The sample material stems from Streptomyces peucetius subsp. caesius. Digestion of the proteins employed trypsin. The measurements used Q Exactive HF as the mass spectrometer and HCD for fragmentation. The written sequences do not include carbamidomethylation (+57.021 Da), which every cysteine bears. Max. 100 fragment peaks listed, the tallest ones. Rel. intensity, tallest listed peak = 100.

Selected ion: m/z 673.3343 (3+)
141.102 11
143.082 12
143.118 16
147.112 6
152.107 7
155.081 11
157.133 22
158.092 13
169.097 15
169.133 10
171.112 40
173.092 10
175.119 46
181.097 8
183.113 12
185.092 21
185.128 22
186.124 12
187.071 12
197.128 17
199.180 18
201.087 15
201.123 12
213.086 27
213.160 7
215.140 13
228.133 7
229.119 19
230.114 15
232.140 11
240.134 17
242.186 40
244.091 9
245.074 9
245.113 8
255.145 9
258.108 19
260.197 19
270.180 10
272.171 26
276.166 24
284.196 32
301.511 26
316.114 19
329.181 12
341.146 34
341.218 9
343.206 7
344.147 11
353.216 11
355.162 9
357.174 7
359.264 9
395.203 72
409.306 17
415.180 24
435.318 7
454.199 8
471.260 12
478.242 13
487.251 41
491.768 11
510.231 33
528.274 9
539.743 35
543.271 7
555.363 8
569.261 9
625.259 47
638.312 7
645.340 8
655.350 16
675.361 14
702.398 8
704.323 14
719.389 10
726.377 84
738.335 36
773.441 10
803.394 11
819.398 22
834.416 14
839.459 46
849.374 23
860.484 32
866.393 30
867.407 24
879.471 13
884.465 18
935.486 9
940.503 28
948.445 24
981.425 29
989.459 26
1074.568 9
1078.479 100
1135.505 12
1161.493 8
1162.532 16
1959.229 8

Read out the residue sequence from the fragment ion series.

In neutral form, the 3+ precursor at m/z 673.3343 has a mass of 2016.981 Da.

Series: y; read from: C-terminus; start: water plus a proton (19.018):
y1 175.119: +156.101 = R
y2 232.140: +57.021 = G
y3 395.203: +163.063 = Y
y4 510.231: +115.028 = D
y5 625.259: +115.028 = D
y6 738.335: +113.076 = L/I
y7 866.393: +128.058 = Q
y8 981.425: +115.032 = D
y9 1078.479: +97.054 = P
From: last y ion; to: whole peptide (MH+); difference: 939.51 = an unread stretch

b series, N-terminal residue first, counted from a proton (1.007):
b2 186.124: +185.117 = perhaps G + K (order unknown)
b? 487.251: +301.127 = an unread stretch
b? 655.350: +168.099 = perhaps A + P (order unknown)
b? 726.377: +71.027 = A
b? 839.459: +113.082 = L/I
b? 940.503: +101.044 = T

Result: {185.117}{301.127}{168.099}ALTPDQLDDYGR, incomplete where a mass is shown. L stands for leucine or isoleucine, which have the same mass.

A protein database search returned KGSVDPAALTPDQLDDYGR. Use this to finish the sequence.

KG accounts for the 185.117 gap (calc. 185.116).
SVD accounts for the 301.127 gap (calc. 301.127).
PA accounts for the 168.099 gap (calc. 168.090).
Its calculated mass is 2016.975 Da, and the precursor gives 2016.981.

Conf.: 0.99
Peaks accounted for: 158.092 is y1-NH3, 169.097 is b2-NH3, 175.119 is y1, 186.124 is b2, 232.140 is y2, 240.134 is int. PAA, 255.145 is b3-H2O, 341.146 is int. PDQ, 344.147 is int. LDD, 353.216 is int. PAAL, 355.162 is int. DPAA, 357.174 is int. DQL, 395.203 is y3, 487.251 is b5, 510.231 is y4, 539.743 is y9 2+, 625.259 is y5, 638.312 is b7-NH3, 655.350 is b7, 726.377 is b8, 738.335 is y6, 803.394 is b16-H2O 2+, 839.459 is b9, 849.374 is y7-NH3, 866.393 is y7, 940.503 is b10, 981.425 is y8, 1078.479 is y9